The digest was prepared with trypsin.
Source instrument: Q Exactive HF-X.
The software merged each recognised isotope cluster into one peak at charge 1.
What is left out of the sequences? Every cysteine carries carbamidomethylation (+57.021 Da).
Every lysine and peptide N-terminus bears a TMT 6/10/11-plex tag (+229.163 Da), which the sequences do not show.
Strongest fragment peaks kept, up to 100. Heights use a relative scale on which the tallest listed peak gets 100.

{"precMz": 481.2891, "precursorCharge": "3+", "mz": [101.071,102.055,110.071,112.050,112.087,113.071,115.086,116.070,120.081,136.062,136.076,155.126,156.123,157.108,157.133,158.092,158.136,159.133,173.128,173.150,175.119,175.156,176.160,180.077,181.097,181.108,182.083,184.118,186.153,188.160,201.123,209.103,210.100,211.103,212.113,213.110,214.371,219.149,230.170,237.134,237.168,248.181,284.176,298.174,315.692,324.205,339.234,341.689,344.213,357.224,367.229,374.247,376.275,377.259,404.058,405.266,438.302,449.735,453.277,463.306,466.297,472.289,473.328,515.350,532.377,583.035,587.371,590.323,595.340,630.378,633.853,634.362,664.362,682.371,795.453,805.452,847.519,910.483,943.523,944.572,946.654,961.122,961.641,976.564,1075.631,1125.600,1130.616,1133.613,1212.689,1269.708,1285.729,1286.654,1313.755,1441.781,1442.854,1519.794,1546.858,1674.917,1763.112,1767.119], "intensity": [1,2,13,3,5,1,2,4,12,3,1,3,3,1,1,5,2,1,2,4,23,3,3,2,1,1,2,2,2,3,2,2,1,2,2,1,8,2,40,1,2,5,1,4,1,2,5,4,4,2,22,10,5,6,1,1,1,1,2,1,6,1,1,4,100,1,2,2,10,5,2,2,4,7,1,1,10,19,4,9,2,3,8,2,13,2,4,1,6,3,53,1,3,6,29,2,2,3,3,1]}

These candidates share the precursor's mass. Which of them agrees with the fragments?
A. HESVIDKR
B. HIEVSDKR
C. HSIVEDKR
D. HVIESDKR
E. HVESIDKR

Answer: E (HVESIDKR). b and y ion matches: 11 for A, 9 for B, 10 for C, 11 for D and 15 for E.

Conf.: very high, 99%
Fragment ions:
- y2, 532.377
- tag ion, 230.170
- y1, 175.119
- b1, 367.229
- b6, 910.483
- imm. H, 110.071
- y7, 1075.631
- b3, 595.340
- y5, 847.519
- b4, 682.371
- b2, 466.297
- imm. R-NH3, 112.087
- y1-NH3, 158.092
- y3-NH3, 630.378
- a1, 339.234
- b4-H2O, 664.362
- b3 2+, 298.174
- y2-NH3, 515.350
- b4 2+, 341.689
- y6, 976.564
- imm. E, 102.055
- internal SI-CO, 173.128
- b1 2+, 184.118
- y3 2+, 324.205
- internal SI, 201.123
- b5, 795.453
- y3-NH3 2+, 315.692
- a2, 438.302
- y1-H2O, 157.108